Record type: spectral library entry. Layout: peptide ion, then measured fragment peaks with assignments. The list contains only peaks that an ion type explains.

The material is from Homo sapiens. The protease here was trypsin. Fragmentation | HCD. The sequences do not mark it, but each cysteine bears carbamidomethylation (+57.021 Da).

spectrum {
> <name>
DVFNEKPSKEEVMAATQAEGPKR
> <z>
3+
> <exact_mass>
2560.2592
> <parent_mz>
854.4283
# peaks
ion 1258.659: 11 <y12>
ion 1159.593: 59 <y11>
ion 1142.562: 6 <y11-NH3>
ion 1028.557: 78 <y10>
ion 1010.545: 6 <y10-H2O>
ion 979.009: 14 <y18 2+>
ion 970.013: 5 <y18-H2O 2+>
ion 957.516: 76 <y9>
ion 940.492: 6 <y9-NH3>
ion 914.973: 35 <y17 2+>
ion 886.476: 100 <y8>
ion 785.434: 39 <y7>
ion 768.410: 16 <y7-NH3>
ion 767.422: 11 <y7-H2O>
ion 670.346: 22 <PSKEEV internal>
ion 657.369: 57 <y6>
ion 605.257: 31 <b5>
ion 586.337: 38 <y5>
ion 571.275: 6 <PSKEE internal>
ion 479.263: 5 <y9 2+>
ion 476.217: 7 <b4>
ion 457.291: 83 <y4>
ion 440.262: 6 <y4-NH3>
ion 400.267: 7 <y3>
ion 391.163: 20 <FNE internal>
ion 362.173: 7 <b3>
ion 313.189: 6 <KPS internal>
ion 262.120: 32 <FN internal>
ion 244.094: 12 <NE internal>
ion 226.156: 7 <KP internal>
ion 215.103: 32 <b2>
ion 187.109: 77 <a2>
ion 175.120: 33 <y1>
ion 120.082: 48 <immonium F>
}
Match confidence: almost certain, 99%

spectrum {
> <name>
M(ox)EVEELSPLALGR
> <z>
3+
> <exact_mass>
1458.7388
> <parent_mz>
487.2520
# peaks
ion 834.351: 7 <b7>
ion 816.345: 9 <b7-H2O>
ion 747.319: 8 <b6>
ion 729.303: 3 <b6-H2O>
ion 719.322: 6 <a6>
ion 713.431: 14 <y7>
ion 634.238: 31 <b5>
ion 626.396: 100 <y6>
ion 616.225: 6 <b5-H2O>
ion 609.374: 2 <y6-NH3>
ion 606.240: 5 <a5>
ion 570.236: 2 <b5-CH4SO>
ion 529.344: 52 <y5>
ion 505.195: 10 <b4>
ion 416.260: 89 <y4>
ion 376.152: 24 <b3>
ion 357.218: 5 <y7 2+>
ion 345.223: 19 <y3>
ion 313.702: 70 <y6 2+>
ion 312.155: 2 <b3-CH4SO>
ion 282.180: 7 <PLA internal>
ion 277.084: 17 <b2>
ion 249.089: 2 <a2>
ion 232.139: 11 <y2>
ion 229.117: 2 <EV internal>
ion 215.112: 2 <y2-NH3>
ion 211.143: 13 <PL internal>
ion 201.123: 2 <LS internal>
ion 185.091: 6 <SP internal>
ion 183.149: 25 <PL-CO internal>
ion 175.118: 8 <y1>
ion 157.097: 2 <SP-CO internal>
}
Match confidence: almost certain, 99%